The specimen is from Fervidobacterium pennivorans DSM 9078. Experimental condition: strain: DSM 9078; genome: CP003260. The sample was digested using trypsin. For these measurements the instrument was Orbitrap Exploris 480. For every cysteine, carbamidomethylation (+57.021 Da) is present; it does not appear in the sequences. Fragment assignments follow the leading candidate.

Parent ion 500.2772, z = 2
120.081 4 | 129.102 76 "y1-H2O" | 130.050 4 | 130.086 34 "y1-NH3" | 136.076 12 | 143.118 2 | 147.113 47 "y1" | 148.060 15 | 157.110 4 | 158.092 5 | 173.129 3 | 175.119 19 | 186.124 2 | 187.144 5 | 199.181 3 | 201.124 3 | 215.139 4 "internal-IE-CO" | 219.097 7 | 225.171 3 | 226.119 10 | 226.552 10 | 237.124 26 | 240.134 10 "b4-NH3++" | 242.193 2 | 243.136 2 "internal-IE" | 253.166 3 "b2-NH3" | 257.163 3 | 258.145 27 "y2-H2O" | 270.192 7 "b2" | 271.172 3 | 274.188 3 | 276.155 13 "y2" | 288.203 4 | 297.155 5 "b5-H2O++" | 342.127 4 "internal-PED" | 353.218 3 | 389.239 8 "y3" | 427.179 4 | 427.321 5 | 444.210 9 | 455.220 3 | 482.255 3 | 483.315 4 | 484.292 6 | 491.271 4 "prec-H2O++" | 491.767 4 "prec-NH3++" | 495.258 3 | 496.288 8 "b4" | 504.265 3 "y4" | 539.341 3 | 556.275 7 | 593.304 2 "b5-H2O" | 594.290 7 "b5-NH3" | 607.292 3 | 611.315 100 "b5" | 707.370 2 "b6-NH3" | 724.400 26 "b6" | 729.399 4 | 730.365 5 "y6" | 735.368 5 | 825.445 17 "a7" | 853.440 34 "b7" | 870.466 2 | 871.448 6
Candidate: RLPEDIEK
Probability correct: 0.99
Formula: C43H74N12O15
Monoisotopic mass: 998.5397 Da
Precursor error: +0.2 ppm
Cleavages seen: 5 of 7
Order not fixed by the main ion series: R1-L2, P3-E4